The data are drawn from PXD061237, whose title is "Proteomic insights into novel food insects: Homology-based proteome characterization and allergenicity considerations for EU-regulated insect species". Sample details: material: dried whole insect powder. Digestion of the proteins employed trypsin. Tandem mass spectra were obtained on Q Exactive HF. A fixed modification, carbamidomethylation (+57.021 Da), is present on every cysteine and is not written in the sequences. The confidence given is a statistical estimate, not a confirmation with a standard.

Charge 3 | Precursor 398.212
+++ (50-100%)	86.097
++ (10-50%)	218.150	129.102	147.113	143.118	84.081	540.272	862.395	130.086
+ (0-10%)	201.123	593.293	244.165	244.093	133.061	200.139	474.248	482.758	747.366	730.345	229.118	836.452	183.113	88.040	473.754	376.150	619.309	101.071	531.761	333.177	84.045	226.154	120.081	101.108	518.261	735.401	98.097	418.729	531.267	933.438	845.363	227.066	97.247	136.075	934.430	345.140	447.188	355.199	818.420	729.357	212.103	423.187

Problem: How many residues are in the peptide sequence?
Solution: The peptide has 10 residues.

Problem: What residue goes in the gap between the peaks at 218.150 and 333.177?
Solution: The gap amounts to 115.027; the matching residue is aspartate (D) at residue mass 115.027.

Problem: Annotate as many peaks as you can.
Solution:
- y1, 147.113
- y2, 218.150
- y3, 333.177
- y5, 593.293
- y6, 735.401
- y7, 836.452
- y7++, 418.729
- y8++, 482.758
- y9++, 540.272
- b2, 229.118
- y1-H2O, 129.102
- y1-NH3, 130.086
- y2-H2O, 200.139
- y8-H2O++, 473.754
- y8-NH3++, 474.248
- y9-H2O++, 531.267
- y9-NH3++, 531.761
- a2, 201.123
- internal TK[Methyl]-H2O, 226.154
- internal DQ, 244.093
- internal TK[Methyl], 244.165
- internal DQT, 345.140
- internal PYD, 376.150
- internal PYDA, 447.188
- internal K[Methyl]PYD, 518.261
- Imm-Q-NH3, 84.045
- Imm-K-NH3, 84.081
- Imm-L/I, 86.097
- Imm-D, 88.040
- Imm-Q, 101.071
- Imm-K, 101.108
- Imm-Y, 136.075

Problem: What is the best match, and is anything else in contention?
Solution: IDQTK[Methyl]PYDAK, 0.90

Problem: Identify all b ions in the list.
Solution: b2.

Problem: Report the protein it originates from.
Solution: Myosin heavy chain isoform L (Mhc, A0A1B1NJ80, Locusta migratoria), residues 28 to 37; it is shared, with other genes numbering 1.

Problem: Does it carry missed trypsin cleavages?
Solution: Zero.

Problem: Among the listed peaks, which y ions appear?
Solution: y1, y2, y3, y5, y6, y7, y8 and y9.